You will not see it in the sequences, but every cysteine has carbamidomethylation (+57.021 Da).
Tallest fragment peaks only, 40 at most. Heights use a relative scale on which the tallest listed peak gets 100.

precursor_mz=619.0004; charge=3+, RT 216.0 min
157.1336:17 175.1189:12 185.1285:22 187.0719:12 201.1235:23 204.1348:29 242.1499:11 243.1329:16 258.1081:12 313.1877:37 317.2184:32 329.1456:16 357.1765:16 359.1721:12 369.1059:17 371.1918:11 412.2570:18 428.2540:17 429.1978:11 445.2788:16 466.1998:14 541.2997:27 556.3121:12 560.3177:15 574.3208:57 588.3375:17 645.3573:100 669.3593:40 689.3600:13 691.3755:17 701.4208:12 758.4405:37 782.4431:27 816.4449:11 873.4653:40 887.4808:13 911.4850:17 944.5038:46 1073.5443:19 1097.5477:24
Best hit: no reliable match
Precursor neutral mass: 1853.979 Da

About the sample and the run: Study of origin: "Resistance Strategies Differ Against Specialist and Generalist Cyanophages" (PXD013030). Sample details: organism: Synechococcus; treatment: cyanophage infection. Peptides were produced with trypsin as the protease. Peptides were fragmented with HCD and the spectra were recorded on Q Exactive.